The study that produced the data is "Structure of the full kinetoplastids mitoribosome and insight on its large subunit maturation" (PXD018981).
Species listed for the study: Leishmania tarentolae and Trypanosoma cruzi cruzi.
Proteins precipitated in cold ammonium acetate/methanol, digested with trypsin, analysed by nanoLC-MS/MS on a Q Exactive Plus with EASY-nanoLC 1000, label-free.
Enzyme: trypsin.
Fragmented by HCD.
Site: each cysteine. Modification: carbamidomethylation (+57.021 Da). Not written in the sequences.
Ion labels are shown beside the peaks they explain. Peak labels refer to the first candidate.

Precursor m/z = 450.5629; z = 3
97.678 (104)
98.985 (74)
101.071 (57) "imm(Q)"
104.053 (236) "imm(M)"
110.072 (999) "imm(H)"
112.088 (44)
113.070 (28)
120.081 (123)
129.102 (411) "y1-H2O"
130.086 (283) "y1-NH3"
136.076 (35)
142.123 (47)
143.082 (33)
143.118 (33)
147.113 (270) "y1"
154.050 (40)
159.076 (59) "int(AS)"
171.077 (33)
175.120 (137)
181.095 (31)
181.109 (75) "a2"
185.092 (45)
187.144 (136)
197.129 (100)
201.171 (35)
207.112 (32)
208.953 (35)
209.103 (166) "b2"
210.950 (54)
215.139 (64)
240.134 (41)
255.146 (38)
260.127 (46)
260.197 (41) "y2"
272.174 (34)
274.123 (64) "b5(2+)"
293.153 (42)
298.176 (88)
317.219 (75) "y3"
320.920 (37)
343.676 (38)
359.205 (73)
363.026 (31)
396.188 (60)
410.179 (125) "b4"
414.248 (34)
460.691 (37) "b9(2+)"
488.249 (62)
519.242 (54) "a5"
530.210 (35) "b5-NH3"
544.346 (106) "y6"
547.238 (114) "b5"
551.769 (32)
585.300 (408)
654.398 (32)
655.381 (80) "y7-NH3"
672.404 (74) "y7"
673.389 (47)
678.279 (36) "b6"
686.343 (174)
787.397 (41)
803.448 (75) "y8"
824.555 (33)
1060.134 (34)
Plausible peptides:
1) HASNHMQGGLGLK	secure, 99%
Formula: C56H92N20O17S; Calculated mass: 1348.6670 Da; Mass error: -0.1 ppm; Backbone bonds with an ion: 9 of 12; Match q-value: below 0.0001; Species: Leishmania tarentolae; Measured neutral mass: 1348.667 Da; Order not shown by the fragments: H1-A2, S3-N4